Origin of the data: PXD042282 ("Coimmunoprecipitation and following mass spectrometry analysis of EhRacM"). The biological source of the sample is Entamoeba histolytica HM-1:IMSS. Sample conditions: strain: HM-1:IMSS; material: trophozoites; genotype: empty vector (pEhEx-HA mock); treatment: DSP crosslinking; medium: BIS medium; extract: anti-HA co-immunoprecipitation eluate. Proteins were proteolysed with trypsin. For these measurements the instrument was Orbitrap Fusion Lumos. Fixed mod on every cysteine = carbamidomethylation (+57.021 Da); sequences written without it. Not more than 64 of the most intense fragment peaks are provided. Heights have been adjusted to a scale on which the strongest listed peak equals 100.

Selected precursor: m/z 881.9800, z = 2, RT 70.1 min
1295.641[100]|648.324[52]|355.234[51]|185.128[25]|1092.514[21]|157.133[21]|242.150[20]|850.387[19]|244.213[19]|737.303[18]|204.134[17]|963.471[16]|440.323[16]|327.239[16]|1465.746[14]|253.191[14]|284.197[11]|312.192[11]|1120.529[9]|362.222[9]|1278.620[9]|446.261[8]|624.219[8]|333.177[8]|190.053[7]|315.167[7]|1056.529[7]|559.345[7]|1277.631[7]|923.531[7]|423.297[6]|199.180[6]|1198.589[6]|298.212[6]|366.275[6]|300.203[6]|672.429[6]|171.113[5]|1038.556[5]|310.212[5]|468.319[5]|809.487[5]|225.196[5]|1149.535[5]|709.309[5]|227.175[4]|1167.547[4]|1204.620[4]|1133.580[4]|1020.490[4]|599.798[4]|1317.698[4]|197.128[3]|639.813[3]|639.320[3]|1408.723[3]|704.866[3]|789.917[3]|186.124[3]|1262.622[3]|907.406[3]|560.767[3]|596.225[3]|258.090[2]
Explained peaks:
ion	m/z
y11	1295.641
y11²⁺	648.324
b4	355.234
b2	185.128
a2	157.133
PCDNHL internal	737.303
y2	204.134
a5	440.323
a4	327.239
y13	1465.746
LLG internal	284.197
y11-NH3	1278.620
y4	446.261
PCDNH internal	624.219
y3	333.177
y3-H2O	315.167
y5	559.345
y11-H2O	1277.631
y8	923.531
LL-CO internal	199.180
y10	1198.589
b3	298.212
y6	672.429
LG internal	171.113
y9	1038.556
b5	468.319
y7	809.487
LL internal	227.175
b11	1204.620
y10²⁺	599.798
b12	1317.698
y11-NH3²⁺	639.813
y11-H2O²⁺	639.320
y12	1408.723
y12²⁺	704.866
y14²⁺	789.917
y2-H2O	186.124
PC internal	258.090
Shortlist:
1. ALLGLPCDNHLLLEGK	high
Elemental formula: C78H131N21O23S; Intensity explained: 69%; Bonds covered: 13 of 15; Neutral mass: 1761.945 Da; Order not fixed by the main ion series: A1-L2, G15-K16